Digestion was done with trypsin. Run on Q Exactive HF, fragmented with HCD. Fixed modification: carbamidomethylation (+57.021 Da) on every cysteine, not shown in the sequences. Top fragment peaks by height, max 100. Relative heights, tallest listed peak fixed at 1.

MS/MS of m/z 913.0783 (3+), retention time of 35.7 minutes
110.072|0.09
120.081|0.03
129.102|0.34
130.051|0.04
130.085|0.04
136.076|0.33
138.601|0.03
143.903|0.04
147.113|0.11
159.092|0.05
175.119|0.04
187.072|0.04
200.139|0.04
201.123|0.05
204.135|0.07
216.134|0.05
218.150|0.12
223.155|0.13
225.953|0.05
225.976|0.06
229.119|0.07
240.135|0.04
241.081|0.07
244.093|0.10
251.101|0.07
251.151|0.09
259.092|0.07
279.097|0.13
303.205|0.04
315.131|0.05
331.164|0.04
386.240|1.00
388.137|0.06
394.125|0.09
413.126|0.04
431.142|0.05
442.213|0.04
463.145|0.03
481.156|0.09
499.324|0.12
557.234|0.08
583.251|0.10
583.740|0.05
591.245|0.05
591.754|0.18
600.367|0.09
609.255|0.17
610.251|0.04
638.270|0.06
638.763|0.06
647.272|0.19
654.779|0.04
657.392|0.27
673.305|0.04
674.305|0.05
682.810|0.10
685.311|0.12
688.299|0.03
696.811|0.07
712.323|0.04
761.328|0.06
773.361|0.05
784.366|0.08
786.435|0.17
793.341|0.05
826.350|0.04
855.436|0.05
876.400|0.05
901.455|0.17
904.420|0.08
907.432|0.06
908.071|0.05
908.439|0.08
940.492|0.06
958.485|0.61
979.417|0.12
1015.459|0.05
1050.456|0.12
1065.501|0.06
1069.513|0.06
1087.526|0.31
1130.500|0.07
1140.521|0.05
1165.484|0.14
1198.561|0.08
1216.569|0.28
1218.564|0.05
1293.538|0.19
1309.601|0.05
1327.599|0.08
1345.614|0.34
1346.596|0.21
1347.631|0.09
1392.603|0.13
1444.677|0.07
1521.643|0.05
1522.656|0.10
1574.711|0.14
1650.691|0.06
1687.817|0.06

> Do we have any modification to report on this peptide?
None.

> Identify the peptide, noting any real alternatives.
YDDSKPSWADQVEEEGDEGTLPAAK (99%)

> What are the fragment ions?
- y_1, 147.113
- y_2, 218.150
- y_4, 386.240
- y_5, 499.324
- y_6, 600.367
- y_7, 657.392
- y_8, 786.435
- y_9, 901.455
- y_10, 958.485
- y_11, 1087.526
- y_12, 1216.569
- y_13, 1345.614
- y_13²⁺, 673.305
- y_14, 1444.677
- b_2, 279.097
- b_3, 394.125
- b_4, 481.156
- b_5, 609.255
- b_7, 793.341
- b_8, 979.417
- b_9, 1050.456
- b_10, 1165.484
- b_11, 1293.538
- b_11²⁺, 647.272
- b_12, 1392.603
- b_12²⁺, 696.811
- b_13, 1521.643
- b_13²⁺, 761.328
- b_14, 1650.691
- y_1-H2O, 129.102
- y_1-NH3, 130.085
- y_2-H2O, 200.139
- y_2-NH3, 201.123
- y_11-H2O, 1069.513
- y_12-H2O, 1198.561
- y_13-H2O, 1327.599
- b_4-H2O, 463.145
- b_5-H2O, 591.245
- b_6-H2O, 688.299
- b_11-H2O²⁺, 638.270
- b_11-NH3²⁺, 638.763
- a_2, 251.101
- internal AD, 187.072
- internal SK, 216.134
- internal VE, 229.119
- internal PAA, 240.135
- internal EE-H2O, 241.081
- internal DQ, 244.093
- internal EE, 259.092
- internal ADQ, 315.131
- internal DSK, 331.164
- internal EEE, 388.137
- internal EEGD, 431.142
- internal PSWAD, 557.234
- immonium Y, 136.076
- immonium W, 159.092
- b_13 isotope, 1522.656

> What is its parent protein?
Eukaryotic translation initiation factor 3 subunit G (EIF3G, A0A2U9CT08), residues 6 to 30.

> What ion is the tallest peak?
Identity of m/z 386.240: y_4 - the last 4 residues (PAAK), charge 1+.

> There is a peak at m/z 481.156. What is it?
That's b_4 at m/z 481.156, in other words the first 4 residues (YDDS), charge 1+.